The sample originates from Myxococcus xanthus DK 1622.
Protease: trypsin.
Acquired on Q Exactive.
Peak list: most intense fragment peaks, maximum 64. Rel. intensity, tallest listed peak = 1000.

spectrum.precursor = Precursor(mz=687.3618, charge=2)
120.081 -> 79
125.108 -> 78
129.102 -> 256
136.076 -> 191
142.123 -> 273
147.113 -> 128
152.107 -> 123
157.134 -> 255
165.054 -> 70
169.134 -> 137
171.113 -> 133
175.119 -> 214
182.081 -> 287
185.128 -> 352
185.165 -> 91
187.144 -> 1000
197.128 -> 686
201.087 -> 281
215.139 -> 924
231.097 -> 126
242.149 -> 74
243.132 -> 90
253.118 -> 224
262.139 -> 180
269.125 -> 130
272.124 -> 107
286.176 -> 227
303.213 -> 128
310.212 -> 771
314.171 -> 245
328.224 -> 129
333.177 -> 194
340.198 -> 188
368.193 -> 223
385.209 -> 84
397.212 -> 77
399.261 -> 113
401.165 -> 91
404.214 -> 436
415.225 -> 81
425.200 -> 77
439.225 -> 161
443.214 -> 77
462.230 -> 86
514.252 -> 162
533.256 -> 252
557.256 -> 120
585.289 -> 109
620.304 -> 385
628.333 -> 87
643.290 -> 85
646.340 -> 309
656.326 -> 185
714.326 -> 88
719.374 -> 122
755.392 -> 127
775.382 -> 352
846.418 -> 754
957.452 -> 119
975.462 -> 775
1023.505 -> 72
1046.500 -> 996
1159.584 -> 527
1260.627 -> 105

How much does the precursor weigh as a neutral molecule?
The expression (m/z − 1.00728) × 2 evaluates to 1372.709 Da.

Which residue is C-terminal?
Lysine, i.e. K.

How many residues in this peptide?
13 residues in total.

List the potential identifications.
LTLAEAELEAADK (99%)

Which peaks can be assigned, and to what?
y1-H2O = 129.102; y1 = 147.113; internal LA-CO = 157.134; internal LA = 185.128; a2 = 187.144; b2-H2O = 197.128; internal AE = 201.087; b2 = 215.139; internal EL = 243.132; y2 = 262.139; internal AEA = 272.124; internal TLA = 286.176; b3-H2O = 310.212; internal LAE = 314.171; b3 = 328.224; y3 = 333.177; internal LAEA = 385.209; b4 = 399.261; internal AEAE = 401.165; y4 = 404.214; internal EAEL = 443.214; y5 = 533.256; y6-H2O = 628.333; y6 = 646.340; y7 = 775.382; y8 = 846.418; y9-H2O = 957.452; y9 = 975.462; y10 = 1046.500; y11 = 1159.584; y12 = 1260.627

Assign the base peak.
Peak m/z 187.144 -> a2: the first 2 residues (LT), charge 1+, minus CO.